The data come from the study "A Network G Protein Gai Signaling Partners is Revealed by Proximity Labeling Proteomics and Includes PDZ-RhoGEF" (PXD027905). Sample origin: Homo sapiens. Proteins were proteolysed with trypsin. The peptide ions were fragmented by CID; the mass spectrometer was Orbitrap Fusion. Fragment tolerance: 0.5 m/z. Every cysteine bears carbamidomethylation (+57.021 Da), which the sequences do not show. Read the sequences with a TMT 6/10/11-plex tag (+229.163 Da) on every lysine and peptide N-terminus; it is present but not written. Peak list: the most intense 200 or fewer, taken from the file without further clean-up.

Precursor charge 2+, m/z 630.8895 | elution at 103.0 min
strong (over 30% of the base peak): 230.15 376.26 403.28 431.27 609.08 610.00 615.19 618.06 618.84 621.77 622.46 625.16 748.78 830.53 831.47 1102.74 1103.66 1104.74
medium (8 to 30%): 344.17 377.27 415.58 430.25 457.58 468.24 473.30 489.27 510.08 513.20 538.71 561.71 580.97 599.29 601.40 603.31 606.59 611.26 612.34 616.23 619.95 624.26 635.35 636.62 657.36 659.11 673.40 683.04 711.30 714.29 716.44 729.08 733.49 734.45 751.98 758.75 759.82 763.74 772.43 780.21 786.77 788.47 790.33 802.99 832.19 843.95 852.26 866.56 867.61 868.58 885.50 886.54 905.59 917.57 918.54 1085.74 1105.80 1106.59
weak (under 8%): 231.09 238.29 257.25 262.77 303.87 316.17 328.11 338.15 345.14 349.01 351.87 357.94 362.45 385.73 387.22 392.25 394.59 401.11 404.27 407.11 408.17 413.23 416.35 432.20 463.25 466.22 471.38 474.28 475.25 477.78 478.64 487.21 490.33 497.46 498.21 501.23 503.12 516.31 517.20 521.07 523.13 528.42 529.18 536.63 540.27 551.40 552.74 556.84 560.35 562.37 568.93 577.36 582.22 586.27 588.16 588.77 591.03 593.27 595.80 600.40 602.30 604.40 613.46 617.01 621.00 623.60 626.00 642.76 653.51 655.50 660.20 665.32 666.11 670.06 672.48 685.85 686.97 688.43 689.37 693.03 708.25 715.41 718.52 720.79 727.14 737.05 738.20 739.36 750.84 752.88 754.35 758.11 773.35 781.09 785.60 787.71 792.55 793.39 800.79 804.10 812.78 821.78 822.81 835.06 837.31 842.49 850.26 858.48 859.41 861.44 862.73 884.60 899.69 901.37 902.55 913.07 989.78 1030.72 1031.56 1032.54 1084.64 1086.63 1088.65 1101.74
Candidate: NSPPFLK 0.98
Elemental formula: C54[13C]8H99N11[15N]2O14
Calculated monoisotopic mass: 1259.7644 Da
Error: +0.1 ppm
Explained intensity: 22%
Bonds covered: 5 of 6
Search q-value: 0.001
Species: Homo sapiens
Residues whose order the peaks leave open: P4-F5
Marked peaks: 316.17 [a1], 344.17 [b1], 376.26 [y1], 377.27 [y1 isotope], 403.28 [a2], 413.23 [b2-H2O], 431.27 [b2], 432.20 [b2 isotope], 489.27 [y2], 490.33 [y2 isotope], 621.77 [parent-H2O++], 716.44 [y4-NH3], 733.49 [y4], 734.45 [y4 isotope], 754.35 [b5-H2O], 772.43 [b5], 773.35 [b5 isotope], 830.53 [y5], 831.47 [y5 isotope], 885.50 [b6], 917.57 [y6], 918.54 [y6 isotope]